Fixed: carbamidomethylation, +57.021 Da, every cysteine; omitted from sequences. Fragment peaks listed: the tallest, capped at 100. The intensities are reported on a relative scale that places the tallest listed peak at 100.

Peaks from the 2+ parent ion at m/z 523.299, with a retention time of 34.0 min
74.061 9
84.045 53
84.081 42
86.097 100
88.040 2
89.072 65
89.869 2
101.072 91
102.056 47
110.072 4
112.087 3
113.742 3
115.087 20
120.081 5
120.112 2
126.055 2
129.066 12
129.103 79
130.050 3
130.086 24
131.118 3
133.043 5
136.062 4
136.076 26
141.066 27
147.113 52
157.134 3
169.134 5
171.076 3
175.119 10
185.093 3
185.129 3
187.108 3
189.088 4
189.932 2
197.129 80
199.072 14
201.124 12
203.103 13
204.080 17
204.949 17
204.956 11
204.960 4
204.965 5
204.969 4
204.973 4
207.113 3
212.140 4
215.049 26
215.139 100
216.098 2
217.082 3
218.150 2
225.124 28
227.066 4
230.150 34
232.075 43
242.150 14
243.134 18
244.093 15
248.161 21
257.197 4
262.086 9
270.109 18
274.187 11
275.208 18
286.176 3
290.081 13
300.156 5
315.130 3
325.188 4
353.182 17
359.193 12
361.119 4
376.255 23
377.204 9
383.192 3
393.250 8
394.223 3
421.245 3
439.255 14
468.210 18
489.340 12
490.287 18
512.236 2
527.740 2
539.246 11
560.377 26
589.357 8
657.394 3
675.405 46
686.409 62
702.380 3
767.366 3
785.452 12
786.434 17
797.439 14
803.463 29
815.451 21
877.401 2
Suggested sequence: ELQDALTKK - near certain
Mods: none
Calculated mass: 1044.5815 Da
Matched intensity: 52%
Bonds covered: 7 of 8
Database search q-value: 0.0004
Precursor neutral mass: 1044.583 Da
Peak identities:
mz,ion
74.061,imm. T
84.045,imm. E-H2O
84.081,imm. K-NH3
86.097,imm. L/I
88.040,imm. D
101.072,imm. Q
102.056,a1+
129.103,y1-H2O+
130.086,y1-NH3+
147.113,y1+
215.139,a2+
225.124,b2-H2O+
243.134,b2+
257.197,y2-H2O+
275.208,y2+
286.176,internal ALT
300.156,internal DAL
315.130,internal QDA
353.182,b3-H2O+
376.255,y3+
468.210,b4-H2O+
489.340,y4+
539.246,b5-H2O+
560.377,y5+
657.394,y6-H2O+
675.405,y6+
785.452,y7-H2O+
786.434,y7-NH3+
803.463,y7+

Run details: Enzyme used for proteolysis: trypsin. These spectra were measured on Q Exactive.